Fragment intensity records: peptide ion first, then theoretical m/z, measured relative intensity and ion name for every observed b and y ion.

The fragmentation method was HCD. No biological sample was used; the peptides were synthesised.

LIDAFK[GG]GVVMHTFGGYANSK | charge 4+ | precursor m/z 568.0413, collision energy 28
147.113/8 = y1
227.175/32 = b2
234.145/4 = y2
342.202/13 = b3
348.188/4 = y3
401.727/3 = b6²⁺
413.239/11 = b4
419.225/7 = y4
430.237/8 = b7²⁺
541.257/17 = y10²⁺
560.308/9 = b5
570.619/13 = y15³⁺
582.288/3 = y5
606.777/16 = y11²⁺
619.642/29 = y16³⁺
643.321/13 = y17³⁺
656.311/34 = y12²⁺
663.355/21 = b11²⁺
681.663/45 = y18³⁺
696.331/14 = y7
705.845/16 = y13²⁺
719.358/26 = y19³⁺
734.356/100 = y14²⁺
802.446/9 = b6
843.400/17 = y8
855.425/24 = y15²⁺
859.467/100 = b7
928.959/9 = y16²⁺
944.447/15 = y9
1081.506/4 = y10

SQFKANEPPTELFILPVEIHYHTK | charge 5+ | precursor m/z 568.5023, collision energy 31
147.113/10 = y1
216.098/21 = b2
229.119/2 = y5³⁺
248.160/8 = y2
363.166/3 = b3
375.201/6 = y9³⁺
385.219/7 = y3
399.716/2 = y6²⁺
403.196/2 = b7²⁺
451.722/8 = b8²⁺
464.238/3 = y7²⁺
491.261/3 = b4
500.248/3 = b9²⁺
513.772/7 = y8²⁺
537.308/2 = y13³⁺
548.283/9 = y4
550.772/6 = b10²⁺
562.298/100 = b5
615.293/16 = b11²⁺
618.840/30 = y10²⁺
671.836/9 = b12²⁺
675.382/5 = y11²⁺
685.342/16 = y5
745.370/5 = b13²⁺
748.917/3 = y12²⁺
798.426/11 = y6
805.384/22 = b7
858.454/2 = b15²⁺
902.437/3 = b8
927.468/15 = y7
1026.537/6 = y8
1100.537/1 = b10
1123.589/15 = y9
1229.580/4 = b11
1236.674/2 = y10
1342.664/1 = b12

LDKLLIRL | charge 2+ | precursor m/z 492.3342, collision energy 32
132.102/8 = y1
229.118/9 = b2
288.203/8 = y2
357.213/10 = b3
378.279/40 = y6²⁺
401.287/33 = y3
426.787/7 = b7²⁺
435.792/42 = y7²⁺
470.297/19 = b4
514.371/100 = y4
583.381/6 = b5
627.455/98 = y5
755.550/35 = y6
870.577/35 = y7

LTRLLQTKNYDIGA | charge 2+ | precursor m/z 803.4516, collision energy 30
147.076/2 = y2
215.139/10 = b2
260.160/8 = y3
371.240/6 = b3
477.808/3 = b8²⁺
484.324/8 = b4
534.830/17 = b9²⁺
597.408/25 = b5
616.362/21 = b10²⁺
673.875/100 = b11²⁺
725.467/34 = b6
730.417/33 = b12²⁺
758.928/10 = b13²⁺
780.389/4 = y7
826.515/21 = b7
881.436/5 = y8
954.609/23 = b8
1068.652/11 = b9
1231.716/4 = b10
1346.743/6 = b11

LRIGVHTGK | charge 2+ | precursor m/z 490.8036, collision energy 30
147.113/26 = y1
204.134/69 = y2
270.192/13 = b2
305.182/97 = y3
338.716/57 = b6²⁺
383.277/2 = b3
389.240/49 = b7²⁺
417.751/65 = b8²⁺
434.262/3 = y8²⁺
440.298/3 = b4
442.241/14 = y4
539.366/46 = b5
598.331/6 = y6
676.425/100 = b6
711.415/22 = y7
777.473/24 = b7
834.494/20 = b8

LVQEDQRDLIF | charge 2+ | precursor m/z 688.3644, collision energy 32
166.086/38 = y1
213.160/54 = b2
279.170/24 = y2
341.218/22 = b3
492.741/30 = b8²⁺
663.382/13 = y5
791.441/56 = y6
906.468/33 = y7
984.474/96 = b8
1035.510/70 = y8
1097.559/100 = b9
1163.569/93 = y9
1210.643/18 = b10
1262.638/12 = y10

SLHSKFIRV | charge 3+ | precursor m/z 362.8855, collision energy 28
118.086/3 = y1
201.123/9 = b2
267.674/8 = y4²⁺
274.187/18 = y2
277.158/1 = b5²⁺
331.721/3 = y5²⁺
338.182/19 = b3
350.692/3 = b6²⁺
375.237/12 = y6²⁺
387.271/61 = y3
425.214/5 = b4
443.767/100 = y7²⁺
500.309/12 = y8²⁺
534.340/66 = y4
553.309/3 = b5
662.435/30 = y5
749.467/61 = y6

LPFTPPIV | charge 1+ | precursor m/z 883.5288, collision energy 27
211.144/3 = b2
328.223/5 = y3
358.213/1 = b3
425.276/100 = y4
459.260/8 = b4
526.324/7 = y5
556.313/2 = b5
653.366/1 = b6
766.450/4 = b7
770.445/3 = y7

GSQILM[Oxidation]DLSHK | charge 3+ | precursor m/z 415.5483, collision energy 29
145.061/48 = b2
147.113/21 = y1
186.106/2 = y3²⁺
242.648/14 = y4²⁺
273.119/15 = b3
284.172/26 = y2
300.161/4 = y5²⁺
371.204/68 = y3
373.679/37 = y6²⁺
386.203/7 = b4
430.221/100 = y7²⁺
484.288/35 = y4
486.763/43 = y8²⁺
499.287/2 = b5
550.792/4 = y9²⁺
599.315/83 = y5
746.350/73 = y6
859.434/41 = y7
972.518/2 = y8

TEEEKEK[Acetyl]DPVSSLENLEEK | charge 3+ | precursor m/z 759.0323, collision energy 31
147.113/2 = y1
203.103/34 = y3²⁺
231.098/28 = b2
276.155/4 = y2
360.140/5 = b3
405.198/7 = y3
516.230/16 = b8²⁺
518.282/4 = y4
564.756/4 = b9²⁺
617.278/3 = b5
622.822/8 = y11²⁺
632.325/14 = y5
746.320/8 = b6
761.368/25 = y6
874.452/10 = y7
916.426/11 = b7
961.484/22 = y8
1023.000/8 = y17²⁺
1031.453/56 = b8
1048.516/100 = y9
1147.584/4 = y10
1227.574/3 = b10
1244.637/13 = y11

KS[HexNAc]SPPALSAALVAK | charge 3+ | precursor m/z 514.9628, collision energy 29
147.113/33 = y1
159.113/3 = y3²⁺
218.150/51 = y2
317.218/15 = y3
430.302/5 = y4
501.340/10 = y5
519.321/100 = y11²⁺
562.837/4 = y12²⁺
572.377/11 = y6
659.409/33 = y7
772.493/12 = y8
940.583/26 = y10
1037.635/46 = y11
1124.667/20 = y12

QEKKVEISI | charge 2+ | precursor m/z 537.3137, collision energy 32
132.102/27 = y1
219.134/100 = y2
258.108/7 = b2
332.218/5 = y3
386.203/4 = b3
408.763/4 = y7²⁺
428.250/4 = b7²⁺
471.766/27 = b8²⁺
514.298/4 = b4
613.367/4 = b5
688.424/7 = y6
742.409/9 = b6
816.519/15 = y7
855.493/9 = b7
942.525/5 = b8
945.562/2 = y8

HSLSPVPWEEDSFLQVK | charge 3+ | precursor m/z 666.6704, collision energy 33
147.113/13 = y1
225.098/18 = b2
246.181/10 = y2
261.637/5 = b5²⁺
311.171/2 = b6²⁺
338.182/9 = b3
359.698/5 = b7²⁺
374.240/12 = y3
425.214/42 = b4
487.324/15 = y4
517.259/2 = b9²⁺
522.267/5 = b5
621.336/100 = b6
634.392/7 = y5
689.338/28 = y11²⁺
721.424/13 = y6
812.886/1 = b14²⁺
836.451/16 = y7
904.468/6 = b8
965.494/23 = y8
1033.510/2 = b9
1094.536/26 = y9
1280.616/11 = y10
1377.668/6 = y11

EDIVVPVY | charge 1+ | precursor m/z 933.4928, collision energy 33
182.081/2 = y1
245.077/26 = b2
281.150/12 = y2
358.161/100 = b3
378.202/69 = y3
457.229/53 = b4
477.271/12 = y4
556.298/5 = b5
653.350/3 = b6